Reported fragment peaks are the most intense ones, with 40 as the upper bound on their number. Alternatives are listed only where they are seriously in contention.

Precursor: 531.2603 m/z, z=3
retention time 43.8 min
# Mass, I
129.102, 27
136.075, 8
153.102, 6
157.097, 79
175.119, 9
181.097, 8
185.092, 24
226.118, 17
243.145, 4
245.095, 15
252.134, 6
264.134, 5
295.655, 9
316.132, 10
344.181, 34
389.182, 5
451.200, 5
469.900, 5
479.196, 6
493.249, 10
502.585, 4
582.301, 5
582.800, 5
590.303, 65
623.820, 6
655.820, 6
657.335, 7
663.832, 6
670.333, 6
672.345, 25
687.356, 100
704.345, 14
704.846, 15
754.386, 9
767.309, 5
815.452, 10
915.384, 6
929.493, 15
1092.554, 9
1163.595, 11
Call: SPPM[Oxidation]AYNKPPGFNR
Est. probability: 99%
Theoretical neutral mass: 1590.7613 Da; Mass error: -1.4 ppm; Share of listed intensity explained: 83%; Bond coverage: 10 of 13; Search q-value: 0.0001; Source protein: Mechanosensitive ion channel MscS domain-containing protein (AXG93_1774s1370, A0A176W1U8); Residues: 414-427; Organism: Marchantia polymorpha; Observed mass: 1590.759 Da; Order not shown by the fragments: S1-P2, G11-N13
Fragment assignments:
imm. Y: 136.075
a2: 157.097
y1: 175.119
b2: 185.092
NK internal: 243.145
PM[Oxidation] internal: 245.095
PPG internal: 252.134
b3-H2O: 264.134
y5^2: 295.655
PM[Oxidation]A internal: 316.132
y6^2: 344.181
y12^3: 469.900
PM[Oxidation]AY internal: 479.196
y4: 493.249
y10^2: 582.301
y10^2 M+1: 582.800
y5: 590.303
y11-CH4SO^2: 623.820
y11^2: 655.820
y6-NH3: 670.333
y12-CH4SO^2: 672.345
y6: 687.356
y12^2: 704.345
y12^2 M+1: 704.846
y7: 815.452
y8: 929.493
y9: 1092.554
y10: 1163.595

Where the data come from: Taxon: Marchantia polymorpha. The protease here was trypsin. Fragmentation was carried out by HCD, with Orbitrap Exploris 480 as the instrument.